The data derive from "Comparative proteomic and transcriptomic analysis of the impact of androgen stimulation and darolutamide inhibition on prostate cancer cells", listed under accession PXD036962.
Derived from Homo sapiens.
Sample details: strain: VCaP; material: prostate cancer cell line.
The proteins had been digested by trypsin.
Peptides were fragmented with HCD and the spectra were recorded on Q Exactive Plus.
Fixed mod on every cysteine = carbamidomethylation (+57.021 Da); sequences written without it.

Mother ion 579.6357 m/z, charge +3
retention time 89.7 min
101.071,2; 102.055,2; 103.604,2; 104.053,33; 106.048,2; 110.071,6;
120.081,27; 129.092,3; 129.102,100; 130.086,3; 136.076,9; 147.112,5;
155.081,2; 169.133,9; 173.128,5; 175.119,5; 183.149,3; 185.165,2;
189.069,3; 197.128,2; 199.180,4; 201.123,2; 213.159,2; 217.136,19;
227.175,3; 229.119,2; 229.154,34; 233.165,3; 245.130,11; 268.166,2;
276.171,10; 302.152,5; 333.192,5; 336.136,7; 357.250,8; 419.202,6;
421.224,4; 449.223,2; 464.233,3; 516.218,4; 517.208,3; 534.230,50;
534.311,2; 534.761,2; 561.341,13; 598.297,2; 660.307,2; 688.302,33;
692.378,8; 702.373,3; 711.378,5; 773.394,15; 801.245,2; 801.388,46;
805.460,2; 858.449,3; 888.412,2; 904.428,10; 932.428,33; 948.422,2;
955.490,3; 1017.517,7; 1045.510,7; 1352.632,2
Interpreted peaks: 229.154 y2; 357.250 y3; 561.341 y5; 692.378 y6; 805.460 y7; 419.202 b3; 534.230 b4; 688.302 b6; 801.388 b7; 932.428 b8; 1045.510 b9; 516.218 b4-H2O; 517.208 b4-NH3; 660.307 a6; 773.394 a7; 904.428 a8; 1017.517 a9; 155.081 int(PG); 189.069 int(MG); 217.136 int(LM-CO); 245.130 int(LM); 268.166 int(PGL); 276.171 int(FK); 302.152 int(GLM); 333.192 int(GFK); 336.136 int(MGF); 449.223 int(LMGF); 464.233 int(MGFK); 104.053 immonium M; 120.081 immonium F
Best match: RFDDPGLMLMGFKPL
Match confidence: 99%
Mods: none
Calculated monoisotopic mass: 1735.8790 Da
Precursor mass error: +3.6 ppm
Matched intensity: 67%
Backbone bonds with an ion: 9 of 14
Species: Homo sapiens
Observed mass: 1735.885 Da
Order taken from the database: R1-D3, P5-G6, G11-F12, P14-L15